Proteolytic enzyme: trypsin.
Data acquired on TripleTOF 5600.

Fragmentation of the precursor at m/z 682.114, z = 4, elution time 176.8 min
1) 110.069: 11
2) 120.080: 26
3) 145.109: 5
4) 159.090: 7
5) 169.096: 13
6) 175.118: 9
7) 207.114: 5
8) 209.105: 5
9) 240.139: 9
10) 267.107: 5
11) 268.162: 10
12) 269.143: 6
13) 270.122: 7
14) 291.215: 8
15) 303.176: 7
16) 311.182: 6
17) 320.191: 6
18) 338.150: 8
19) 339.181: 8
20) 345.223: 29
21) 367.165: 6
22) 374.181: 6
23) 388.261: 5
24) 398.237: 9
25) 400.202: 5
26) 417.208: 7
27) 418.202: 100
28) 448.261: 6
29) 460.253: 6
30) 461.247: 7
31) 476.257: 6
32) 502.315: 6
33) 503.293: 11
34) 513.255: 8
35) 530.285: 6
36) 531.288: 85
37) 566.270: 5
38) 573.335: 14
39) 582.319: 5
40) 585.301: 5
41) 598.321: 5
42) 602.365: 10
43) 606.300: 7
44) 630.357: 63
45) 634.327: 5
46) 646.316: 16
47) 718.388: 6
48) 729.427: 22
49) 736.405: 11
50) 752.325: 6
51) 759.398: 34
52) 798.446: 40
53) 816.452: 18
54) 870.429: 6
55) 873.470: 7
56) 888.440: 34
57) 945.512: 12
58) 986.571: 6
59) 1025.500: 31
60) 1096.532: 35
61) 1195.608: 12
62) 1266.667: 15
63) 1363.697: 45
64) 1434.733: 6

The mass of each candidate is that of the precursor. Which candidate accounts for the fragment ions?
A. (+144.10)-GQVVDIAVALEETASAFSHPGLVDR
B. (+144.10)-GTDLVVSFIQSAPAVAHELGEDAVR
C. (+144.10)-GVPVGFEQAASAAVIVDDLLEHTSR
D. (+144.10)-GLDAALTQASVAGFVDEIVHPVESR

Selected: B, (+144.10)-GTDLVVSFIQSAPAVAHELGEDAVR. b and y ions that find a matching peak: 1 for A, 18 for B, 1 for C and 2 for D.

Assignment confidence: almost certain
Interpreted peaks: y1 = 175.118 | y3 = 345.223 | y4 = 460.253 | y6 = 646.316 | y7 = 759.398 | y8 = 888.440 | y9 = 1025.500 | y9^2 = 513.255 | y10 = 1096.532 | y11 = 1195.608 | y13 = 1363.697 | y14 = 1434.733 | b2 = 303.176 | b3 = 418.202 | b4 = 531.288 | b5 = 630.357 | b6 = 729.427 | b7 = 816.452 | y8-H2O = 870.429 | b7-H2O = 798.446 | b8-H2O = 945.512 | a4 = 503.293 | a5 = 602.365 | internal-AP = 169.096 | internal-AH = 209.105 | internal-HE = 267.107 | imm(H) = 110.069 | imm(F) = 120.080 | intact tag = 145.109